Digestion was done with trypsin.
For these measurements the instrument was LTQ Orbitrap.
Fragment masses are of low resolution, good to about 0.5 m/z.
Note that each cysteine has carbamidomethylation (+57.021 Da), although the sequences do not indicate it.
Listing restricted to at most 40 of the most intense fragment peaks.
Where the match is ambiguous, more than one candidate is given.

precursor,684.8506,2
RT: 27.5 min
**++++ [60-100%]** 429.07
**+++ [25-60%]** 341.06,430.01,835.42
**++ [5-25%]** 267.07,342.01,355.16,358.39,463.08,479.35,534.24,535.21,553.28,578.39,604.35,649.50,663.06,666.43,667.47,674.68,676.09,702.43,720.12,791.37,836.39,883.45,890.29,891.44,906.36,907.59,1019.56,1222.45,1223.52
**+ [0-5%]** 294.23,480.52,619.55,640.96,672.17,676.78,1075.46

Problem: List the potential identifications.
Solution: {"DAYLAWAVNAFK": "99%"}

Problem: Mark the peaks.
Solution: 294.23 = y2+; 479.35 = y4+; 578.39 = y5+; 649.50 = y6+; 835.42 = y7+; 906.36 = y8+; 1019.56 = y9+; 463.08 = b4+; 534.24 = b5+; 720.12 = b6+; 791.37 = b7+; 890.29 = b8+; 1075.46 = b10+; 1222.45 = b11+; 702.43 = b6-H2O+; 480.52 = y4+ isotope; 535.21 = b5+ isotope; 836.39 = y7+ isotope; 891.44 = b8+ isotope; 1223.52 = b11+ isotope

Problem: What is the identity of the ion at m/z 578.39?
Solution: Peak m/z 578.39 -> y5+: the last 5 residues (VNAFK), charge 1+.

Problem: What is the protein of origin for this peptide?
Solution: 5-methyltetrahydropteroyltriglutamate--homocysteine S-methyltransferase (LEL_09810, A0A162LFQ0, Akanthomyces lecanii), residues 625 to 636.

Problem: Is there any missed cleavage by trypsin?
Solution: Count: 0.

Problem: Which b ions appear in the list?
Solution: b4, b5, b6, b7, b8, b10 and b11.